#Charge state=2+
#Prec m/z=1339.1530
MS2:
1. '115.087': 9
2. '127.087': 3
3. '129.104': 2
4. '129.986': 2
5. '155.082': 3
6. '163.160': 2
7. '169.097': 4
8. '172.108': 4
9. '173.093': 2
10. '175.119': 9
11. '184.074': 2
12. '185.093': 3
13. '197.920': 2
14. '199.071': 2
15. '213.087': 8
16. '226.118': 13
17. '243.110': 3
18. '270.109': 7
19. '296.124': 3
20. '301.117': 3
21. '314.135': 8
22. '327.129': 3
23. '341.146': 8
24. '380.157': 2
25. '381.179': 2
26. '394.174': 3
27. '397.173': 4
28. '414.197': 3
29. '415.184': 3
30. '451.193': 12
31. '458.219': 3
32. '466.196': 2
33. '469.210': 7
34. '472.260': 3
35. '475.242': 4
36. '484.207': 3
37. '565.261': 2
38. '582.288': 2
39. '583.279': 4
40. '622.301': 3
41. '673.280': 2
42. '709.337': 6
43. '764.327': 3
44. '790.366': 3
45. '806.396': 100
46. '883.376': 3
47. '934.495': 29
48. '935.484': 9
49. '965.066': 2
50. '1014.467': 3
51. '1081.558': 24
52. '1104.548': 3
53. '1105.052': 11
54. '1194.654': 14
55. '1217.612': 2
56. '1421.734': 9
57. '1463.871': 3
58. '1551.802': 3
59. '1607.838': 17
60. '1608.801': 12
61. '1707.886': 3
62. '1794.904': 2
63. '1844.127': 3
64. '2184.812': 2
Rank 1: DGAGPAPDTTSVGEN[Deamidated]IIFKPSFNWR [fairly confident]
Formula: C120H177N31O39
Monoisotopic mass: 2676.2820 Da
Explained intensity: 70%
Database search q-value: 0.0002
Protein match: Eukaryotic translation initiation factor 3 subunit G (eif3g, Q6MFP4)
Position in protein: 84-108
Neutral mass: 2676.291 Da
Residues the ladder does not order: D1-A3, P5-A6, P7-T10, E14-I16, N23-W24
Peak annotations:
m/z 806.396: y6
m/z 934.495: y7
m/z 1081.558: y8
m/z 1194.654: y9
m/z 226.118: internal-AGP
m/z 451.193: b6-H2O
m/z 1608.801: y13
m/z 1105.052: y19 2+
m/z 175.119: y1
m/z 314.135: internal-PDT
m/z 213.087: internal-PD
m/z 469.210: b6
m/z 709.337: y5
m/z 475.242: y3
m/z 169.097: internal-PA
m/z 155.082: internal-GP
m/z 296.124: internal-PDT-H2O
m/z 622.301: y4
m/z 883.376: b10
m/z 127.087: internal-GP-CO
m/z 1551.802: y12
m/z 415.184: internal-PDTT
m/z 301.117: b4
m/z 764.327: b9-H2O
m/z 458.219: y3-NH3
m/z 1707.886: y14
m/z 185.093: internal-PS
m/z 1217.612: y22 2+
m/z 380.157: b5-H2O
m/z 1794.904: y15
m/z 381.179: internal-PAPD

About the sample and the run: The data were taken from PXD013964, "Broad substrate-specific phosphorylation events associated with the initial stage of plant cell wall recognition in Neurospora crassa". This one is from Neurospora crassa. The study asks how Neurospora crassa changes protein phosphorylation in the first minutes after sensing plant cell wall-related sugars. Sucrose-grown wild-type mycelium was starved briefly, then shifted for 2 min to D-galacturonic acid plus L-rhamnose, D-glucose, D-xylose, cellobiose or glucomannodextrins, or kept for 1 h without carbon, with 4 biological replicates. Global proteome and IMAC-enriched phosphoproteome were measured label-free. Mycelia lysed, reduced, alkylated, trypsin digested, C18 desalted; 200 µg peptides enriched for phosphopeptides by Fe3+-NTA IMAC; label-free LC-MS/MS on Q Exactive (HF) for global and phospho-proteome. Conditions of this sample: strain: FGSC 2489; genotype: wild type; medium: Vogel's salts, pre-grown on 2% sucrose; treatment: D-xylose; dose: 2 mM; time: 2 minute. Peptides were produced with trypsin as the protease.